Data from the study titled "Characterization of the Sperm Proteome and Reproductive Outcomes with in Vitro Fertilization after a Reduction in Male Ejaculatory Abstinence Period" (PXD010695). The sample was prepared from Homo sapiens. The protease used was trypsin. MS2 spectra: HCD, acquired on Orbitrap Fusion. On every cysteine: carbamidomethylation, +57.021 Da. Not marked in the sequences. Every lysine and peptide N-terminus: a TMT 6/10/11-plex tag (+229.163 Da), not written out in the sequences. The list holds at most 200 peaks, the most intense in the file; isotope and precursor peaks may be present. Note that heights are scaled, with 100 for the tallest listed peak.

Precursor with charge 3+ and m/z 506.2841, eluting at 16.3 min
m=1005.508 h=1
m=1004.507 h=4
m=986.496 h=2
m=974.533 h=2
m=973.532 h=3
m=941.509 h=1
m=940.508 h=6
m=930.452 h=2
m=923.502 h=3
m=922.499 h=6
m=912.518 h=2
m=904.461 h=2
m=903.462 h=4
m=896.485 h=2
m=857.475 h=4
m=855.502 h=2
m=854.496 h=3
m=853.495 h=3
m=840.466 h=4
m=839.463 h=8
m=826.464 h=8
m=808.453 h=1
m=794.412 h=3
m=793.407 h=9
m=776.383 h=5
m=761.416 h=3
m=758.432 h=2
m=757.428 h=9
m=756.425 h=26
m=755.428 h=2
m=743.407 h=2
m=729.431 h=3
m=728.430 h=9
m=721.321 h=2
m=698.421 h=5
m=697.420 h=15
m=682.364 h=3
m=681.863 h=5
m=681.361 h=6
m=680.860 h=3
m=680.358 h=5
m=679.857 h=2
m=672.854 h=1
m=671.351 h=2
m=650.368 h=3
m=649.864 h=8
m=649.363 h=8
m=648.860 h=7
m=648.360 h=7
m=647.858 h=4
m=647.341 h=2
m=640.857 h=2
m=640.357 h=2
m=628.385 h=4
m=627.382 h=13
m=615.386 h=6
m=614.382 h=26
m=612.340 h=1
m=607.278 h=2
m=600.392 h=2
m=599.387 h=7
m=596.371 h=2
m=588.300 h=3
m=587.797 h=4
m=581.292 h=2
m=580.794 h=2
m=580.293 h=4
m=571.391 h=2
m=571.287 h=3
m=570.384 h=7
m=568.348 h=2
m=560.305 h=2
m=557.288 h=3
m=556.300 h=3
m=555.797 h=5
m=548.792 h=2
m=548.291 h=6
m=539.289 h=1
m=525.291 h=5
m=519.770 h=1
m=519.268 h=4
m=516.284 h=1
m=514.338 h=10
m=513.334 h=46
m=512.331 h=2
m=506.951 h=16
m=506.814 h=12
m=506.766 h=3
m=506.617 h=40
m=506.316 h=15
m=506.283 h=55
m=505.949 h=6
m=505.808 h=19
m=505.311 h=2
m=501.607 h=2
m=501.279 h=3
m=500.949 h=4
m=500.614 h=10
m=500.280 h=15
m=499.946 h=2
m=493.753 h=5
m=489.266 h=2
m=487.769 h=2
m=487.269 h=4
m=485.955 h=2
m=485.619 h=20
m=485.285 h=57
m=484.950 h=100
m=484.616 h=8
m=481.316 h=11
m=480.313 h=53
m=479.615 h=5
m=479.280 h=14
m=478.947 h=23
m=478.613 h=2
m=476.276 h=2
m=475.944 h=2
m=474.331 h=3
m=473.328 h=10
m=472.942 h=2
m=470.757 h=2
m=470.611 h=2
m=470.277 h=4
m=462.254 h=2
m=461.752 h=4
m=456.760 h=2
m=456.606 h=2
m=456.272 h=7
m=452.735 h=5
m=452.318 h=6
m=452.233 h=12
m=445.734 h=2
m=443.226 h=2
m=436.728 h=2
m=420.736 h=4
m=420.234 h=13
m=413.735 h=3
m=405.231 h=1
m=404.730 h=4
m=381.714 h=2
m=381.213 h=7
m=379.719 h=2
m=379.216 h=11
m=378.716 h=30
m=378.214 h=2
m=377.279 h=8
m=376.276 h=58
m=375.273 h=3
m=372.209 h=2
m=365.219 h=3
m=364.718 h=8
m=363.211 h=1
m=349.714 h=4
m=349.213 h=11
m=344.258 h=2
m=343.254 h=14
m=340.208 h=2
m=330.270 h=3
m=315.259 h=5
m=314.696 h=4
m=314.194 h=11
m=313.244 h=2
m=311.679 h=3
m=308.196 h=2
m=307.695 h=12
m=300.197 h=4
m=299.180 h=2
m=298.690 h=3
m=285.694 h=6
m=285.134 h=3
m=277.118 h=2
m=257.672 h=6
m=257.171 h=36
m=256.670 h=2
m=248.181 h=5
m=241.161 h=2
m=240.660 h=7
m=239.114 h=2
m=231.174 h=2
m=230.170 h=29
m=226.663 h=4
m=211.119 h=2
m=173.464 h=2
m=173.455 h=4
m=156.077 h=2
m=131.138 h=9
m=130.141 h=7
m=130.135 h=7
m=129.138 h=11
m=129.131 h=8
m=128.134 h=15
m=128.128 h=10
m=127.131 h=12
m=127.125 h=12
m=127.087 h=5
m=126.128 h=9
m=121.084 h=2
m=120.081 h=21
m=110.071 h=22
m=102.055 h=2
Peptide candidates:
1) LHFEM(ox)THK (prob. 99%)
PTMs: oxidation on M5 | Theoretical neutral mass: 1515.8274 Da | Bonds covered: 7 of 7 | Source protein: A-kinase anchor protein 3 (AKAP3, O75969) | Protein's organism: Homo sapiens | Order not fixed by the main ion series: none
Ion assignments:
| m/z | ion |
|---|---|
| 102.06 | imm E |
| 110.07 | imm H |
| 120.08 | imm F |
| 121.08 | imm F 13C |
| 126.13 | tag reporter |
| 127.13 | tag reporter |
| 127.13 | tag reporter |
| 128.13 | tag reporter |
| 128.13 | tag reporter |
| 129.13 | tag reporter |
| 129.14 | tag reporter |
| 130.14 | tag reporter |
| 130.14 | tag reporter |
| 131.14 | tag reporter |
| 211.12 | TH-CO internal |
| 230.17 | intact tag |
| 231.17 | intact tag 13C |
| 239.11 | TH internal |
| 240.66 | b2 2+ |
| 241.16 | b2 2+ 13C |
| 257.17 | y2 2+ |
| 257.67 | y2 2+ 13C |
| 277.12 | FE internal |
| 285.13 | HF internal |
| 298.69 | y3-H2O 2+ |
| 299.18 | y3-NH3 2+ |
| 307.70 | y3 2+ |
| 308.20 | y3 2+ 13C |
| 314.19 | b3 2+ |
| 314.70 | b3 2+ 13C |
| 315.26 | a1 |
| 343.25 | b1 |
| 344.26 | b1 13C |
| 349.21 | y4-CH4SO 2+ |
| 349.71 | y4-CH4SO 2+ 13C |
| 372.21 | y4-H2O 2+ |
| 376.28 | y1 |
| 377.28 | y1 13C |
| 378.72 | b4 2+ |
| 379.22 | b4 2+ 13C |
| 379.72 | b4 2+ 13C2 |
| 381.21 | y4 2+ |
| 381.71 | y4 2+ 13C |
| 413.74 | y5-CH4SO 2+ |
| 436.73 | y5-H2O 2+ |
| 443.23 | b5-H2O 2+ |
| 445.73 | y5 2+ |
| 452.23 | b5 2+ |
| 452.32 | a2 |
| 452.74 | b5 2+ 13C |
| 480.31 | b2 |
| 481.32 | b2 13C |
| 484.95 | precursor-CH4SO 3+ |
| 485.29 | precursor-CH4SO 3+ 13C |
| 485.62 | precursor-CH4SO 3+ 13C2 |
| 485.96 | precursor-CH4SO 3+ 13C3 |
| 487.27 | y6-CH4SO 2+ |
| 487.77 | y6-CH4SO 2+ 13C |
| 493.75 | b6-H2O 2+ |
| 500.28 | precursor-H2O 3+ |
| 500.61 | precursor-H2O 3+ 13C |
| 500.95 | precursor-H2O 3+ 13C2 |
| 501.28 | precursor-H2O 3+ 13C3 |
| 506.28 | precursor 3+ |
| 506.62 | precursor 3+ 13C |
| 506.95 | precursor 3+ 13C2 |
| 513.33 | y2 |
| 514.34 | y2 13C |
| 519.27 | y6 2+ |
| 519.77 | y6 2+ 13C |
| 555.80 | y7-CH4SO 2+ |
| 556.30 | y7-CH4SO 2+ 13C |
| 571.29 | b7 2+ |
| 587.80 | y7 2+ |
| 588.30 | y7 2+ 13C |
| 596.37 | y3-H2O |
| 599.39 | a3 |
| 600.39 | a3 13C |
| 614.38 | y3 |
| 615.39 | y3 13C |
| 627.38 | b3 |
| 628.39 | b3 13C |
| 697.42 | y4-CH4SO |
| 698.42 | y4-CH4SO 13C |
| 728.43 | a4 |
| 729.43 | a4 13C |
| 743.41 | y4-H2O |
| 756.43 | b4 |
| 757.43 | b4 13C |
| 758.43 | b4 13C2 |
| 761.42 | y4 |
| 826.46 | y5-CH4SO |
| 839.46 | b5-CH4SO |
| 840.47 | b5-CH4SO 13C |
| 903.46 | b5 |
| 904.46 | b5 13C |
| 940.51 | b6-CH4SO |
| 941.51 | b6-CH4SO 13C |
| 973.53 | y6-CH4SO |
| 974.53 | y6-CH4SO 13C |
| 986.50 | b6-H2O |
| 1004.51 | b6 |
| 1005.51 | b6 13C |